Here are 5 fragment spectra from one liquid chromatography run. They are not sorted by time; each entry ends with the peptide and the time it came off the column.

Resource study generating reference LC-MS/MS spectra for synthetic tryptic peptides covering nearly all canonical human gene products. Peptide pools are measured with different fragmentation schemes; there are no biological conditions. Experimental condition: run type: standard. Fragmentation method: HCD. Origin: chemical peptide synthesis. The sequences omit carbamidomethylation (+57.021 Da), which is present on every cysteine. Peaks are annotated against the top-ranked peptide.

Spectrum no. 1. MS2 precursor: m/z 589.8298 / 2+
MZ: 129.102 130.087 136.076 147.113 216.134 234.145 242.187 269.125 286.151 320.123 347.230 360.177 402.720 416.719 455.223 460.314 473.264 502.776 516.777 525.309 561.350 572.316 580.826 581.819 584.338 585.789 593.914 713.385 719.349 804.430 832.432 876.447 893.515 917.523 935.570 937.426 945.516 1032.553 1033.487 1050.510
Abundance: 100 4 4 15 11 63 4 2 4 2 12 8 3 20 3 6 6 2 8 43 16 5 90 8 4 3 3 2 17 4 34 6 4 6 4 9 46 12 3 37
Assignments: y(1)-18 at 129.10 | y(1)-17 at 130.09 | y(1) at 147.11 | y(2)-18 at 216.13 | y(2) at 234.15 | b(2)-17 at 269.13 | b(2) at 286.15 | y(3) at 347.23 | b(6)(2+) at 360.18 | b(7)(2+) at 416.72 | y(4) at 460.31 | b(8)(2+) at 473.26 | b(9)(2+) at 516.78 | y(9)(2+) at 525.31 | prec-18(2+) at 580.83 | b(6) at 719.35 | b(7) at 832.43 | y(8) at 893.52 | a(8) at 917.52 | b(8) at 945.52 | b(9) at 1032.55
Proposed peptide: ERSFAQLISK 99%
RT (min): 32.4

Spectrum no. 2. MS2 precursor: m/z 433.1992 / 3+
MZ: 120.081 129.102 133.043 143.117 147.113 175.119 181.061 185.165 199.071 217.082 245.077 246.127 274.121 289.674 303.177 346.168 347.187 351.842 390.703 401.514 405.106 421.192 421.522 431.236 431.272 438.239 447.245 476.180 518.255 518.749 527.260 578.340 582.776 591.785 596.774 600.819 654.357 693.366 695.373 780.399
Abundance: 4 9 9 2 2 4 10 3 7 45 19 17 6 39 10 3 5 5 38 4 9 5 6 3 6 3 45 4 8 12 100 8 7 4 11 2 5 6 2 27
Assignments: imm. F at 120.08 | imm. C(cam) at 133.04 | y(1) at 175.12 | a(2) at 217.08 | b(2) at 245.08 | int(CL-28) at 246.13 | int(CL) at 274.12 | y(4)(2+) at 289.67 | y(2) at 303.18 | y(5)(2+) at 347.19 | y(8)(3+) at 351.84 | y(6)(2+) at 390.70 | b(3) at 405.11 | y(3) at 431.27 | y(7)-18(2+) at 438.24 | y(7)(2+) at 447.25 | int(CLSD) at 476.18 | y(8)-18(2+) at 518.26 | y(8)-17(2+) at 518.75 | y(8)(2+) at 527.26 | y(4) at 578.34 | y(9)-18(2+) at 582.78 | y(9)(2+) at 591.79 | y(5) at 693.37 | y(6) at 780.40
Proposed peptide: DECLSDFKQR 99%
RT (min): 23.6

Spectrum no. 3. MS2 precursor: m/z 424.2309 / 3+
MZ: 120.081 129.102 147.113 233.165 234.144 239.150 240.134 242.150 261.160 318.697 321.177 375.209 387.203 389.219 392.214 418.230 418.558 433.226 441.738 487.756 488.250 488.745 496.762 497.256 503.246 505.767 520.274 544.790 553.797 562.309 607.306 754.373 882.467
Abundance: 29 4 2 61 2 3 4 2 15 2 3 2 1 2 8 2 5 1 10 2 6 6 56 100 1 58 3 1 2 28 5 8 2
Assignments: imm. F at 120.08 | y(1)-18 at 129.10 | y(1) at 147.11 | a(2) at 233.17 | y(2) at 234.14 | int(IQ) at 242.15 | b(2) at 261.16 | y(3) at 321.18 | y(10)(3+) at 375.21 | b(3) at 389.22 | y(4) at 392.21 | prec-18(3+) at 418.23 | prec-17(3+) at 418.56 | y(8)-17(2+) at 433.23 | y(8)(2+) at 441.74 | y(9)-18(2+) at 496.76 | y(9)-17(2+) at 497.26 | y(5)-17 at 503.25 | y(9)(2+) at 505.77 | y(5) at 520.27 | y(10)-17(2+) at 553.80 | y(10)(2+) at 562.31 | y(6) at 607.31 | y(7) at 754.37 | y(8) at 882.47
Proposed peptide: FIQKFSQASSK 99%
RT (min): 20.7

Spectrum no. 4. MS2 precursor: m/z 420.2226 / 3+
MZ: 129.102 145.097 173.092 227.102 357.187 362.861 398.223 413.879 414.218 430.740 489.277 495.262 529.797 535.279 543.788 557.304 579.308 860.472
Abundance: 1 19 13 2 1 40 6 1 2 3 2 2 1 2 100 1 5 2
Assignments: a(2) at 145.10 | b(2) at 173.09 | int(PE) at 227.10 | y(9)(3+) at 362.86 | prec-18(3+) at 414.22 | y(7)(2+) at 430.74 | y(4) at 489.28 | y(8)(2+) at 495.26 | y(9)-17(2+) at 535.28 | y(9)(2+) at 543.79 | y(10)(2+) at 579.31 | y(7) at 860.47
Proposed peptide: TAPEGWKNTVR 99%
RT (min): 20.9

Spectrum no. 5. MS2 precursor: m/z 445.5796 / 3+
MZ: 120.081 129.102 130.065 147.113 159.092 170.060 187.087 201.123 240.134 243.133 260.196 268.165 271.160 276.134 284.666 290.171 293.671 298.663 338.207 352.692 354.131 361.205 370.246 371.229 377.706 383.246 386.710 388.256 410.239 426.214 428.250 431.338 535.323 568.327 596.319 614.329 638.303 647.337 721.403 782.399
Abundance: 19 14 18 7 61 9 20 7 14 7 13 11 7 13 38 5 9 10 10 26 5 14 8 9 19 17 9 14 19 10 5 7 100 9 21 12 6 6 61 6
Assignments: imm. F at 120.08 | y(1)-18 at 129.10 | y(1) at 147.11 | imm. W at 159.09 | b(2)-18 at 240.13 | y(2) at 260.20 | y(4)(2+) at 268.17 | int(FQ) at 276.13 | b(5)-18(2+) at 298.66 | y(5)-17(2+) at 352.69 | y(5)(2+) at 361.21 | y(3)-18 at 370.25 | y(3)-17 at 371.23 | y(3) at 388.26 | b(4)-18 at 410.24 | b(4) at 428.25 | y(4) at 535.32 | b(5)-18 at 596.32 | b(5) at 614.33 | y(5) at 721.40 | b(6)-18 at 782.40
Proposed peptide: EKGLWWFQLK 99%
RT (min): 49.4